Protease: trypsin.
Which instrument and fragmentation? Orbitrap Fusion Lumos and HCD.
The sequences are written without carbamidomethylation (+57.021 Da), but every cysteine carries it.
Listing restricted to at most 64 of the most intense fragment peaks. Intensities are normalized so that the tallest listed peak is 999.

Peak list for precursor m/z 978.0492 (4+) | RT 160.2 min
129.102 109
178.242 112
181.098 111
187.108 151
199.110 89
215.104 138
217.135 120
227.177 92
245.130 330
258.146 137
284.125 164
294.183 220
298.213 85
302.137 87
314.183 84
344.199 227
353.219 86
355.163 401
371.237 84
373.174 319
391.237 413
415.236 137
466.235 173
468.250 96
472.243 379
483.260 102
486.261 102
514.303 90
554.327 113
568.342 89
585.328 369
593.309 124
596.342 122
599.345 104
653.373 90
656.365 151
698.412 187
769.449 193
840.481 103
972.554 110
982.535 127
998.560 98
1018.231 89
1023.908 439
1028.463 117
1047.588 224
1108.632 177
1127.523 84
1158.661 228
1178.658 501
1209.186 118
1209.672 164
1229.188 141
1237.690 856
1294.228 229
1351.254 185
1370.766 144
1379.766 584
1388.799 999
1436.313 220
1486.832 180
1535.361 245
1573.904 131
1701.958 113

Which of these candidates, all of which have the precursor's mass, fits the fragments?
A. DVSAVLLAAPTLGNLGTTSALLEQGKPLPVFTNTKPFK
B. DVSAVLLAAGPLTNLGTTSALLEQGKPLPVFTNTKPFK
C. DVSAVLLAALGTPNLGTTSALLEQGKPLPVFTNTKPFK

Choice A (DVSAVLLAAPTLGNLGTTSALLEQGKPLPVFTNTKPFK). Matches (b and y ions) = 27 for A, 24 for B and 24 for C.

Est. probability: 99%
Assignments: 129.102 (y1-18); 181.098 (int. PT-18); 187.108 (a2); 199.110 (int. PT); 215.104 (b2); 217.135 (int. PF-28); 227.177 (int. LL); 245.130 (int. PF); 258.146 (int. VSA); 284.125 (b3-18); 294.183 (y2); 298.213 (int. LLA); 302.137 (b3); 314.183 (int. QGK); 344.199 (int. PVF); 353.219 (int. LAAP); 355.163 (b4-18); 373.174 (b4); 391.237 (y3); 472.243 (b5); 483.260 (y8-17^2+); 585.328 (b6); 596.342 (int. PTLGNL); 698.412 (b7); 769.449 (b8); 840.481 (b9); 972.554 (y17^2+); 982.535 (y8); 1023.908 (y29^3+); 1047.588 (y30^3+); 1158.661 (y21^2+); 1178.658 (y10); 1209.186 (y22^2+); 1229.188 (y23-17^2+); 1237.690 (y23^2+); 1294.228 (y24^2+); 1351.254 (y25^2+); 1379.766 (y26^2+); 1388.799 (y12); 1436.313 (y27^2+); 1486.832 (y28^2+); 1535.361 (y29^2+); 1573.904 (y14); 1701.958 (y15)